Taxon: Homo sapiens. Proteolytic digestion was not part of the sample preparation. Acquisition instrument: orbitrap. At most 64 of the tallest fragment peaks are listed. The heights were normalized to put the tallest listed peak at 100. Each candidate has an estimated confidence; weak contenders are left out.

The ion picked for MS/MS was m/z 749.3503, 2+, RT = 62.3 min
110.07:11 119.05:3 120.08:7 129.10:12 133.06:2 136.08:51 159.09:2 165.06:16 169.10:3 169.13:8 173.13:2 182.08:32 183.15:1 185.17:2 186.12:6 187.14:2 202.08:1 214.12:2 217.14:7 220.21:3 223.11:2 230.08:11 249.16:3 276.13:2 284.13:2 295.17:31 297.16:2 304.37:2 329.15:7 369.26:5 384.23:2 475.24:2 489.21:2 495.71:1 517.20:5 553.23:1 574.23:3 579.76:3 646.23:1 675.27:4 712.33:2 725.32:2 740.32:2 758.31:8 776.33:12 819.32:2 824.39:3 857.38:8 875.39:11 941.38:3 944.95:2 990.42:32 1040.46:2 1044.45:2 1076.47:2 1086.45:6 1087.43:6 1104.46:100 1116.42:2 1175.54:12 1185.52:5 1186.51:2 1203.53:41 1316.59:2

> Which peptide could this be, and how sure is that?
{"YSEHGTTVDNVLY": "99%"}

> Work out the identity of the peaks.
110.07 imm(H) | 136.08 imm(Y) | 182.08 y1 | 186.12 int. NV-CO | 202.08 int. DN-CO | 214.12 int. NV | 223.11 a2 | 230.08 int. DN | 295.17 y2 | 329.15 int. VDN | 489.21 a4 | 495.71 b9 2+ | 517.20 b4 | 574.23 b5 | 675.27 b6 | 758.31 b7-H2O | 776.33 b7 | 857.38 b8-H2O | 875.39 b8 | 990.42 b9 | 1076.47 a10 | 1086.45 b10-H2O | 1087.43 b10-NH3 | 1104.46 b10 | 1175.54 a11 | 1185.52 b11-H2O | 1186.51 b11-NH3 | 1203.53 b11

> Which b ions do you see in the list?
b4, b5, b6, b7, b8, b9, b10 and b11.

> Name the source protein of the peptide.
PHD finger protein 12 (PHF12, Q96QT6), residues 857 to 869.

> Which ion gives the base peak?
The peak at m/z 1104.46 is assigned to b10, which represents the first 10 residues (YSEHGTTVDN), charge 1+.

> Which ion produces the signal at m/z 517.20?
m/z 517.20 is due to b4, that is, the first 4 residues (YSEH), charge 1+.